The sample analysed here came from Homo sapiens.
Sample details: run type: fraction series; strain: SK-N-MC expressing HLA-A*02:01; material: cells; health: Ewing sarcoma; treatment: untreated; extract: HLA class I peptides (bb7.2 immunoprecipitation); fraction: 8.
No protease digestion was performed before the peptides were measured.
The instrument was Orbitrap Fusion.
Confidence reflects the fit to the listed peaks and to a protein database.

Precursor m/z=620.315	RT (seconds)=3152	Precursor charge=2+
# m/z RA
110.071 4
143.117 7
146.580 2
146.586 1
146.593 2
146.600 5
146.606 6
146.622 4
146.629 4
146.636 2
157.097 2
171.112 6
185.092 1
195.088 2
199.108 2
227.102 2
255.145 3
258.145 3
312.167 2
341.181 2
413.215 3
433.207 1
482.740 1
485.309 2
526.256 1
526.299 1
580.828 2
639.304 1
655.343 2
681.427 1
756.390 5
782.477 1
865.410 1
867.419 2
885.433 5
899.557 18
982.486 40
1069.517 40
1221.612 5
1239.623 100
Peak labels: 255.145 = y2 +HV, 312.167 = y3 +G, 413.215 = y4 +T, 526.299 = y5 +L, 655.343 = y6 +E, 756.390 = y7 +T, 885.433 = y8 +E, 982.486 = y9 +P, 1069.517 = y10 +S, 171.112 = b2 +AV, 258.145 = b3 +S, 867.419 = y8-H2O, 482.740 = y9-H2O++, 526.256 = y10-H2O++, 143.117 = a2, 1239.623 = parent, 157.097 = internal SP-CO, 185.092 = internal SP, 195.088 = internal GH, 199.108 = internal PE-CO, 227.102 = internal PE, 110.071 = imm H
Possible sequences:
- AVSPETELTGHV [0.99]
Modified residues: none; Formula: C53H86N14O20; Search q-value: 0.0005; Source protein: ICOS ligand (ICOSLG, O75144); Protein positions: 291-302; Taxon: Homo sapiens; Measured neutral mass: 1238.615 Da; Order not fixed by the main ion series: A1-V2, H11-V12